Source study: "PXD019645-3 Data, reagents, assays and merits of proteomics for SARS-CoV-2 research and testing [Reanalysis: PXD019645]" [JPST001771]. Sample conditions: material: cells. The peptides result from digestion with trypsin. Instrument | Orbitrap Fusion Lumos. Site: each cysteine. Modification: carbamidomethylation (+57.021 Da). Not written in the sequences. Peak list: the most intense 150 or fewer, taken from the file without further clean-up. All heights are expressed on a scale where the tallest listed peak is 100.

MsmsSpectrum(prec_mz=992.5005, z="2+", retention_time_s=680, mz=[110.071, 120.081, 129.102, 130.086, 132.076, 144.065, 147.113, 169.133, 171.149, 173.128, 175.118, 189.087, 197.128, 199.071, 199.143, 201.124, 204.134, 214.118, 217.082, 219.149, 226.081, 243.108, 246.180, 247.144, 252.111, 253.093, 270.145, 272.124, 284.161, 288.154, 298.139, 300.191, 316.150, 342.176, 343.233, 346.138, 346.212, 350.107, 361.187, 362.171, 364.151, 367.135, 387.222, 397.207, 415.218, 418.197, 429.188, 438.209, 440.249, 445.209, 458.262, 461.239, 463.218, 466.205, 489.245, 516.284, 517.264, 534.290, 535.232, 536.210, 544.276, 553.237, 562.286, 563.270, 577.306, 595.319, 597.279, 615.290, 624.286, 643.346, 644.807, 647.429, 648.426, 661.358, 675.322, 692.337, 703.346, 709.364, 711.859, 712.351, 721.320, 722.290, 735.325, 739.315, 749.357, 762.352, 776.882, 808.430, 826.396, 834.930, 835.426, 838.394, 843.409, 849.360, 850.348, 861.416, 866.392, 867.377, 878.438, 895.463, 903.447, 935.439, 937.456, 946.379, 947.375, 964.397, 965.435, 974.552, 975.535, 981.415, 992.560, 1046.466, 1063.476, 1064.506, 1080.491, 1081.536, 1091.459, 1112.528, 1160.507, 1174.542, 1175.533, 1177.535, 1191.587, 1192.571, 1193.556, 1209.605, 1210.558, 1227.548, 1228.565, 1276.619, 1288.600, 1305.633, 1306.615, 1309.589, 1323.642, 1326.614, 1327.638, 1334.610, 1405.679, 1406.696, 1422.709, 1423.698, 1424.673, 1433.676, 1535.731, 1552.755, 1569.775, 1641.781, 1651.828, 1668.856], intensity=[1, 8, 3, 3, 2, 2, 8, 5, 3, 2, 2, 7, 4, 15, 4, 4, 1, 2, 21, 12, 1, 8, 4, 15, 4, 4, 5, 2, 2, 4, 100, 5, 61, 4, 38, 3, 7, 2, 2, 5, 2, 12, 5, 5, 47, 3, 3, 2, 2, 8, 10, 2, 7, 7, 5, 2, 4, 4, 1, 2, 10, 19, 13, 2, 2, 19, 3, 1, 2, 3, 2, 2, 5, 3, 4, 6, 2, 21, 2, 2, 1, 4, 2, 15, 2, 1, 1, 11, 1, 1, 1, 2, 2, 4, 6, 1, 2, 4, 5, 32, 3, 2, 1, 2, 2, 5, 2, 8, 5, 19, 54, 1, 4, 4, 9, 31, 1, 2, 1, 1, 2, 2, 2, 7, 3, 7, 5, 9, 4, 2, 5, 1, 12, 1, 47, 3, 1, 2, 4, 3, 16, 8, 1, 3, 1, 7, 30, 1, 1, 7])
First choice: DTVVFVNQWSVNHDPVK, 99%
PTMs: none
Share of listed intensity explained: 71%
Bond coverage: 15 of 16
Order taken from the database: D1-T2
Peak labels:
- 298.139: b3-H2O
- 316.150: b3
- 415.218: b4
- 1323.642: y11
- 343.233: y3
- 895.463: y8
- 1081.536: y9
- 1569.775: y13
- 217.082: b2
- 709.364: y6
- 595.319: y5
- 1422.709: y12
- 199.071: b2-H2O
- 247.144: int(VF)
- 562.286: b5
- 1306.615: y11-NH3
- 219.149: int(VF-CO)
- 367.135: int(NHD)
- 808.430: y7
- 544.276: b5-H2O
- 458.262: y4
- 147.113: y1
- 120.081: F immonium
- 243.108: int(NQ)
- 466.205: int(VNHD)
- 346.212: int(VVF)
- 1192.571: y10-NH3
- 189.087: a2
- 1209.605: y10
- 1552.755: y13-NH3
- 1668.856: y14
- 692.337: y6-NH3
- 169.133: int(PV-CO)
- 397.207: b4-H2O
- 489.245: int(FVNQ)
- 300.191: int(TVV)
- 878.438: y8-NH3
- 387.222: a4
- 252.111: int(NH)
- 1405.679: y12-NH3
- 199.143: int(VV)
- 534.290: a5
- 253.093: int(HD)
- 197.128: int(PV)
- 1064.506: y9-NH3
- 342.176: int(VNQ)
- 288.154: a3
- 201.124: int(TV)
- 246.180: y2
- 130.086: y1-NH3
- 129.102: y1-H2O
- 661.358: b6
- 171.149: int(VV-CO)
- 429.188: int(NQW)
- 643.346: b6-H2O
- 903.447: b8
- 711.859: y12^2
- 361.187: int(FVN)
- 577.306: y5-H2O
- 440.249: y4-H2O
- 438.209: int(SVNH)
- 703.346: y12-NH3^2
- 1191.587: y10-H2O
- 173.128: int(TV-CO)
- 214.118: int(VN)
- 834.930: y14^2
- 110.071: H immonium
- 1305.633: y11-H2O
- 1651.828: y14-NH3
- 776.882: y13-NH3^2
- 835.426: y14^2 isotope